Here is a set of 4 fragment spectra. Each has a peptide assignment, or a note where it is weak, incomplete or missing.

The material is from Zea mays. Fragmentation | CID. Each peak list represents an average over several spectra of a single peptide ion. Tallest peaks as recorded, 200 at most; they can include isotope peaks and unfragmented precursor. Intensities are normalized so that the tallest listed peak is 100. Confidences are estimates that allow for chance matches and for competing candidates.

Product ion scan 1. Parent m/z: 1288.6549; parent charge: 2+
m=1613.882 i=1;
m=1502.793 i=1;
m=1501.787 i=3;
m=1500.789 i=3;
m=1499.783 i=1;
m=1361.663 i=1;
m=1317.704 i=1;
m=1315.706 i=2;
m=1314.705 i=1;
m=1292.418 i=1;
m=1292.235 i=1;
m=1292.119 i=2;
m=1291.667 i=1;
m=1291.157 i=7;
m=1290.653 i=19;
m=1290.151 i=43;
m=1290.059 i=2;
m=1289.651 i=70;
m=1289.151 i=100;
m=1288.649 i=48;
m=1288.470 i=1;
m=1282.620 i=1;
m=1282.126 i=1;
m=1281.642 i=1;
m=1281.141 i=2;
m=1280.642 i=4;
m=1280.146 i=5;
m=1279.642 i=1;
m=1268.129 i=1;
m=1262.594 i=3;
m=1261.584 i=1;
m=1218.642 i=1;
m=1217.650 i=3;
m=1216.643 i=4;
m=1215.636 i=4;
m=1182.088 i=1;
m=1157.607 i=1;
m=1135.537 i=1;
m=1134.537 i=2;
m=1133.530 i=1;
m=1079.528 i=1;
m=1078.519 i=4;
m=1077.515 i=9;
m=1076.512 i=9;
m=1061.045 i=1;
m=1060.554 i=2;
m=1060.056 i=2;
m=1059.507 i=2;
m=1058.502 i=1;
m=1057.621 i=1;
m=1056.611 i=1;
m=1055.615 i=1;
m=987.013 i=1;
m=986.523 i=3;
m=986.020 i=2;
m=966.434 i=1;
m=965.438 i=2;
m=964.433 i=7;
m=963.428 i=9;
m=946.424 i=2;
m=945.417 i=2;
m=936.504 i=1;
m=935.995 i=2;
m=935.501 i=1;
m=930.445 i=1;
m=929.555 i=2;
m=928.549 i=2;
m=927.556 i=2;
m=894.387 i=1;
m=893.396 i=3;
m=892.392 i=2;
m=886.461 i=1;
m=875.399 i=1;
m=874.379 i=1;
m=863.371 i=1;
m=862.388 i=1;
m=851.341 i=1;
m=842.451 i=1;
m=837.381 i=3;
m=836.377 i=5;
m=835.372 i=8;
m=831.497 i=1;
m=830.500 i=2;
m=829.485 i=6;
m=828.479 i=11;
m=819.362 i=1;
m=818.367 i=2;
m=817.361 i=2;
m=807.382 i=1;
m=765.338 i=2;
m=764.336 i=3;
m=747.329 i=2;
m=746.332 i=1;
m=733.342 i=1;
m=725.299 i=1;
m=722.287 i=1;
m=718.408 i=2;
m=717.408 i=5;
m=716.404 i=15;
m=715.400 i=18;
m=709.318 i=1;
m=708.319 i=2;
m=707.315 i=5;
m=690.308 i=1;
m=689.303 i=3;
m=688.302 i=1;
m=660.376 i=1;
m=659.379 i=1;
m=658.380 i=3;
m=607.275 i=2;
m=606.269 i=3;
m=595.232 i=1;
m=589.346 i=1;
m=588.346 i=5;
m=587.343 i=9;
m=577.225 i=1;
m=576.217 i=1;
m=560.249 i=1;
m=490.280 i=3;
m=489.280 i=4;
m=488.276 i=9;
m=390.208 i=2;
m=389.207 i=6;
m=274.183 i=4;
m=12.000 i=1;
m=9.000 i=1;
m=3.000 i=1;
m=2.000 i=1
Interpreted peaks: 274.183 (y2) | 389.207 (y3) | 488.276 (y4) | 587.343 (y5) | 658.380 (y6) | 715.400 (y7) | 828.479 (y8) | 927.556 (y9) | 1055.615 (y10) | 1215.636 (y11) | 1314.705 (y12) | 606.269 (b5) | 707.315 (b6) | 764.336 (b7) | 835.372 (b8) | 892.392 (b9) | 963.428 (b10) | 1076.512 (b11) | 1133.530 (b12) | 689.303 (b6-H2O) | 746.332 (b7-H2O) | 817.361 (b8-H2O) | 874.379 (b9-H2O) | 945.417 (b10-H2O) | 1058.502 (b11-H2O) | 807.382 (a8) | 1279.642 (p-H2O(2+)) | 1288.649 (p(2+)) | 390.208 (y3 iso1) | 489.280 (y4 iso1) | 588.346 (y5 iso1) | 589.346 (y5 iso2) | 607.275 (b5 iso1) | 659.379 (y6 iso1) | 660.376 (y6 iso2) | 690.308 (b6-H2O iso1) | 708.319 (b6 iso1) | 709.318 (b6 iso2) | 716.404 (y7 iso1) | 717.408 (y7 iso2) | 718.408 (y7 iso3) | 765.338 (b7 iso1) | 818.367 (b8-H2O iso1) | 819.362 (b8-H2O iso2) | 829.485 (y8 iso1) | 830.500 (y8 iso2) | 831.497 (y8 iso3) | 836.377 (b8 iso1) | 837.381 (b8 iso2) | 964.433 (b10 iso1) | 965.438 (b10 iso2) | 966.434 (b10 iso3) | 1056.611 (y10 iso1) | 1057.621 (y10 iso2) | 1077.515 (b11 iso1) | 1078.519 (b11 iso2) | 1079.528 (b11 iso3) | 1134.537 (b12 iso1) | 1135.537 (b12 iso2) | 1216.643 (y11 iso1) | 1217.650 (y11 iso2) | 1218.642 (y11 iso3) | 1289.151 (p(2+) iso1) | 1289.651 (p(2+) iso2) | 1290.151 (p(2+) iso3)
Peptide: ITDEFTGAGAIGQ[+0.9840]VC[+57.0215]QVIGAVVDVR 0.80 / ITDEFTGAGAIGQVC[+57.0215]Q[+0.9840]VIGAVVDVR 0.20
Organism: Zea mays

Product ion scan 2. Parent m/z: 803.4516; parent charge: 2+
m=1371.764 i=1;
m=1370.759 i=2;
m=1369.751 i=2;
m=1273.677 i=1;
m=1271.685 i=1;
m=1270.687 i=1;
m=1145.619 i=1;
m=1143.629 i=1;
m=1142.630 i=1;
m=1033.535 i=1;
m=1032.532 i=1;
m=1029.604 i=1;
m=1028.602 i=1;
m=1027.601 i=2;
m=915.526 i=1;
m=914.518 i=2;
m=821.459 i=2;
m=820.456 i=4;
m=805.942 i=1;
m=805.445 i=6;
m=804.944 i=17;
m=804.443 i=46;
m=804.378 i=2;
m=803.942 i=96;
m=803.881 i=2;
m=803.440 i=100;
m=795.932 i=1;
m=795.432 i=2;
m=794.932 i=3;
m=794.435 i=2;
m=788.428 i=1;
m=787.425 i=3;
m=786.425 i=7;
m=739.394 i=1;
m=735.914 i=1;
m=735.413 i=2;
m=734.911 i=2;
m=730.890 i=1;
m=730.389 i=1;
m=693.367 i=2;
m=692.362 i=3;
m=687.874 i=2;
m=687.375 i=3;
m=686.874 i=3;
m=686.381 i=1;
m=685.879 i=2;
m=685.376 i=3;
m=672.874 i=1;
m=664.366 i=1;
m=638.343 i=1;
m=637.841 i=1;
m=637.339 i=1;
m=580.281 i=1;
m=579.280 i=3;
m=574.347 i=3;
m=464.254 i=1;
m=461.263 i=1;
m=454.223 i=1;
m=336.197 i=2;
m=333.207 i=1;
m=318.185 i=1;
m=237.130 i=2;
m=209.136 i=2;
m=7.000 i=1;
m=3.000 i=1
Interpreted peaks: 333.207 (y3) | 461.263 (y4) | 574.347 (y5) | 786.425 (y7) | 914.518 (y8) | 1027.601 (y9) | 1142.630 (y10) | 1270.687 (y11) | 1369.751 (y12) | 685.376 (y12(2+)) | 734.911 (y13(2+)) | 237.130 (b2) | 336.197 (b3) | 464.254 (b4) | 579.280 (b5) | 692.362 (b6) | 820.456 (b7) | 1032.532 (b9) | 1145.619 (b10) | 1273.677 (b11) | 637.339 (b11(2+)) | 686.874 (b12(2+)) | 730.389 (b13(2+)) | 318.185 (b3-H2O) | 209.136 (a2) | 664.366 (a6) | 794.435 (p-H2O(2+)) | 794.932 (p-NH3(2+)) | 803.440 (p(2+)) | 454.223 (int(PDIQ)) | 580.281 (b5 iso1) | 637.841 (b11(2+) iso1) | 638.343 (b11(2+) iso2) | 685.879 (y12(2+) iso1) | 686.381 (y12(2+) iso2) | 687.375 (b12(2+) iso1) | 687.874 (b12(2+) iso2) | 693.367 (b6 iso1) | 730.890 (b13(2+) iso1) | 735.413 (y13(2+) iso1) | 735.914 (y13(2+) iso2) | 787.425 (y7 iso1) | 788.428 (y7 iso2) | 795.432 (p-NH3(2+) iso1) | 795.932 (p-NH3(2+) iso2) | 803.942 (p(2+) iso1) | 804.443 (p(2+) iso2) | 804.944 (p(2+) iso3) | 821.459 (b7 iso1) | 915.526 (y8 iso1) | 1028.602 (y9 iso1) | 1029.604 (y9 iso2) | 1033.535 (b9 iso1) | 1143.629 (y10 iso1) | 1271.685 (y11 iso1) | 1370.759 (y12 iso1) | 1371.764 (y12 iso2)
Peptide: HVVQDLKPDIQVSK 0.99
Residues whose order the peaks leave open: P8-D9

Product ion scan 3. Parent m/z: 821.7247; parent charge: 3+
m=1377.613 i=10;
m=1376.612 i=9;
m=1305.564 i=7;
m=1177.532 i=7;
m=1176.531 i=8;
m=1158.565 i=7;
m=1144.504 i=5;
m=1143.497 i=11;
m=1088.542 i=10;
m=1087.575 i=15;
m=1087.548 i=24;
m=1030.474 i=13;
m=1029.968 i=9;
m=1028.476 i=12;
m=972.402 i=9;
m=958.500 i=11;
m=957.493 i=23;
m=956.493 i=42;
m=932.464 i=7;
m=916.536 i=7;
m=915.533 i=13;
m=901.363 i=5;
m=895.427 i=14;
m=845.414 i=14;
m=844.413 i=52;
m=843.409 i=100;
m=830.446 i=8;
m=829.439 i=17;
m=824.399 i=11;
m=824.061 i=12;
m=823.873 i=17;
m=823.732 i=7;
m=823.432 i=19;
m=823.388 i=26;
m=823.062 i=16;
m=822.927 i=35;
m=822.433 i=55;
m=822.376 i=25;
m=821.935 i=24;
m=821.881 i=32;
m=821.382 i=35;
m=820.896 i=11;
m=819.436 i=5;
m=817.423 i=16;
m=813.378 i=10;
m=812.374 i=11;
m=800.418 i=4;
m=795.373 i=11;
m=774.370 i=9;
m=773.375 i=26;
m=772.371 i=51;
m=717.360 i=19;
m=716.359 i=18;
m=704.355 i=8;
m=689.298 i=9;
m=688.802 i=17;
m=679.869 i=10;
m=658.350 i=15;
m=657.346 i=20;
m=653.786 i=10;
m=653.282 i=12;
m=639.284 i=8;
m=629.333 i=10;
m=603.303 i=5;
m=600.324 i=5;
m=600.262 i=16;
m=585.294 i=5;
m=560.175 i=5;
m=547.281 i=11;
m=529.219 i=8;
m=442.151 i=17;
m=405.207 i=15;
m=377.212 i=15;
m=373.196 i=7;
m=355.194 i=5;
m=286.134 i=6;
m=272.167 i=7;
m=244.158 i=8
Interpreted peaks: 244.158 (y2) | 373.196 (y3) | 600.324 (y5) | 657.346 (y6) | 772.371 (y7) | 843.409 (y8) | 956.493 (y9) | 1087.548 (y10) | 1158.565 (y11) | 1029.968 (y19(2+)) | 405.207 (b4) | 603.303 (b6) | 704.355 (b7) | 817.423 (b8) | 932.464 (b9) | 1176.531 (b11) | 1305.564 (b12) | 1376.612 (b13) | 355.194 (y3-H2O) | 585.294 (b6-H2O) | 377.212 (a4) | 658.350 (y6 iso1) | 773.375 (y7 iso1) | 774.370 (y7 iso2) | 844.413 (y8 iso1) | 845.414 (y8 iso2) | 957.493 (y9 iso1) | 958.500 (y9 iso2) | 1030.474 (y19(2+) iso1) | 1088.542 (y10 iso1) | 1177.532 (b11 iso1) | 1377.613 (b13 iso1)
Peptide: LAGYPTTLDEDEAMLADGNLEPK 0.99
Residues whose order the peaks leave open: L1-Y4, P5-T6, E10-D11, N19-L20, P22-K23

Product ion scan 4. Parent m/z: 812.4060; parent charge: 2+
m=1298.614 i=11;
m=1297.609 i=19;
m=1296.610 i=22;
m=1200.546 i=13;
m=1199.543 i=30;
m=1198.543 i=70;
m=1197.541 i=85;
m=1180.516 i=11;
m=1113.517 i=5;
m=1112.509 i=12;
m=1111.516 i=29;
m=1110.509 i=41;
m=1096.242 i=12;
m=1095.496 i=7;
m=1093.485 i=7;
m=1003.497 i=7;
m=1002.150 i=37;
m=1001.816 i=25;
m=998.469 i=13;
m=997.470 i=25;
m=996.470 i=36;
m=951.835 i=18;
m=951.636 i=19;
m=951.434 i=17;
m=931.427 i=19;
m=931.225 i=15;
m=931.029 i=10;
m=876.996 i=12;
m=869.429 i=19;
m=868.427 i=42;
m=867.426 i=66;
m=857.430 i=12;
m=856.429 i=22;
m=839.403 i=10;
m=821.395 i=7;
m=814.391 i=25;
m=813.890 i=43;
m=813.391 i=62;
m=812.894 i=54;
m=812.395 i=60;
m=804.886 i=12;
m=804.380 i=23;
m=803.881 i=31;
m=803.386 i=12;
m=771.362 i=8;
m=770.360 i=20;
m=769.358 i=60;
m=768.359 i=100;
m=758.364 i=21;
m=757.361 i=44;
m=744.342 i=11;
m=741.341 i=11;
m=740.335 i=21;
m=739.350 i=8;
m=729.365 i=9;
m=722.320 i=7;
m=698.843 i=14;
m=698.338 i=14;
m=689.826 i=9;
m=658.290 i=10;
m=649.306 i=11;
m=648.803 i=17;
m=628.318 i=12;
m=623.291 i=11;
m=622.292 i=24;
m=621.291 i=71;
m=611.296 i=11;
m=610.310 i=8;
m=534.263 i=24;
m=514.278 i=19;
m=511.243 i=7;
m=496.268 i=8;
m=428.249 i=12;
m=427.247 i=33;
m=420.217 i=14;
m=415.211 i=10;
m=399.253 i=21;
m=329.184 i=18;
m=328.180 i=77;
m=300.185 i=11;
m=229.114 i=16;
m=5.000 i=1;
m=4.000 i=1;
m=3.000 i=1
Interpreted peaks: 420.217 (y3) | 534.263 (y4) | 621.291 (y5) | 768.359 (y6) | 867.426 (y7) | 996.470 (y8) | 1110.509 (y9) | 1197.541 (y10) | 1296.610 (y11) | 648.803 (y11(2+)) | 698.338 (y12(2+)) | 229.114 (b2) | 328.180 (b3) | 427.247 (b4) | 514.278 (b5) | 628.318 (b6) | 757.361 (b7) | 856.429 (b8) | 1003.497 (b9) | 1093.485 (y9-NH3) | 1180.516 (y10-NH3) | 689.826 (y12-NH3(2+)) | 496.268 (b5-H2O) | 610.310 (b6-H2O) | 611.296 (b6-NH3) | 739.350 (b7-H2O) | 740.335 (b7-NH3) | 839.403 (b8-NH3) | 300.185 (a3) | 399.253 (a4) | 729.365 (a7) | 803.386 (p-H2O(2+)) | 803.881 (p-NH3(2+)) | 812.395 (p(2+)) | 329.184 (b3 iso1) | 428.249 (b4 iso1) | 622.292 (y5 iso1) | 623.291 (y5 iso2) | 649.306 (y11(2+) iso1) | 698.843 (y12(2+) iso1) | 741.341 (b7-NH3 iso1) | 758.364 (b7 iso1) | 769.358 (y6 iso1) | 770.360 (y6 iso2) | 771.362 (y6 iso3) | 804.380 (p-NH3(2+) iso1) | 804.886 (p-NH3(2+) iso2) | 812.894 (p(2+) iso1) | 813.391 (p(2+) iso2) | 813.890 (p(2+) iso3) | 857.430 (b8 iso1) | 868.427 (y7 iso1) | 869.429 (y7 iso2) | 997.470 (y8 iso1) | 998.469 (y8 iso2) | 1111.516 (y9 iso1) | 1112.509 (y9 iso2) | 1113.517 (y9 iso3) | 1198.543 (y10 iso1) | 1199.543 (y10 iso2) | 1200.546 (y10 iso3) | 1297.609 (y11 iso1) | 1298.614 (y11 iso2)
Peptide: LDVVSNEVFSNC[+57.0215]LK 0.99
Residues whose order the peaks leave open: L1-D2, C12-K14